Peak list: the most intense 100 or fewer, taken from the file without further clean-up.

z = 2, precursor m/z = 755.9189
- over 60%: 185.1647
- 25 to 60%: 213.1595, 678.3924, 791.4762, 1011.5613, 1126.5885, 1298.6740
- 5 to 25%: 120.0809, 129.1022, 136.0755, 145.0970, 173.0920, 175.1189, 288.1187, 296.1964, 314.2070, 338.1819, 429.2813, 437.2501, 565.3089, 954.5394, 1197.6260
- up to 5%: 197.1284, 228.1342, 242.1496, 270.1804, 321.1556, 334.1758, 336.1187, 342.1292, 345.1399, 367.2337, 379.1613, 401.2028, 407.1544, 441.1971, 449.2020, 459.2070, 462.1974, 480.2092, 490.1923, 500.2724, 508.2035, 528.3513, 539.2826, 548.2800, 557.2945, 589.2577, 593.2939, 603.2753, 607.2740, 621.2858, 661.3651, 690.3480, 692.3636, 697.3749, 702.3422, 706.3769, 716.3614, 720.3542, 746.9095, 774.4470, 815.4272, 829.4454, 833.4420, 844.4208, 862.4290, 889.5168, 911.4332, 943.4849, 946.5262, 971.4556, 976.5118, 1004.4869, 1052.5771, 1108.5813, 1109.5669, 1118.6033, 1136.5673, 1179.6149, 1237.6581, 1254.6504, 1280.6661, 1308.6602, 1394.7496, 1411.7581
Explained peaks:
m/z 175.1189: y_1
m/z 338.1819: y_2
m/z 437.2501: y_3
m/z 565.3089: y_4
m/z 678.3924: y_5
m/z 791.4762: y_6
m/z 954.5394: y_7
m/z 1011.5613: y_8
m/z 1126.5885: y_9
m/z 1197.6260: y_10
m/z 1298.6740: y_11
m/z 1411.7581: y_12
m/z 706.3769: y_12++
m/z 213.1595: b_2
m/z 314.2070: b_3
m/z 500.2724: b_5
m/z 557.2945: b_6
m/z 720.3542: b_7
m/z 833.4420: b_8
m/z 946.5262: b_9
m/z 321.1556: y_2-NH3
m/z 548.2800: y_4-NH3
m/z 661.3651: y_5-NH3
m/z 774.4470: y_6-NH3
m/z 1108.5813: y_9-H2O
m/z 1109.5669: y_9-NH3
m/z 1179.6149: y_10-H2O
m/z 1280.6661: y_11-H2O
m/z 697.3749: y_12-H2O++
m/z 296.1964: b_3-H2O
m/z 367.2337: b_4-H2O
m/z 539.2826: b_6-H2O
m/z 702.3422: b_7-H2O
m/z 815.4272: b_8-H2O
m/z 185.1647: a_2
m/z 692.3636: a_7
m/z 746.9095: parent-H2O++
m/z 145.0970: internal TA-CO
m/z 173.0920: internal TA
m/z 228.1342: internal QV
m/z 242.1496: internal LQ
m/z 288.1187: internal TAD
m/z 334.1758: internal GYI
m/z 336.1187: internal DGY
m/z 345.1399: internal TADG
m/z 401.2028: internal ITAD
m/z 407.1544: internal ADGY
m/z 449.2020: internal DGYI
m/z 136.0755: immonium Y
Top hit: VITADGYILQVYR
Confidence: high, 99%
Modified residues: none
Calculated mass: 1509.8191 Da
Precursor error: +2.7 ppm
Neutral mass: 1509.823 Da

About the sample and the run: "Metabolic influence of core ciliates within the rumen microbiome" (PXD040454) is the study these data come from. Sample species: Capra hircus. Recorded for this sample: material: rumen fluid. The protein sample was treated with trypsin for digestion. The measurements were made on Q Exactive HF.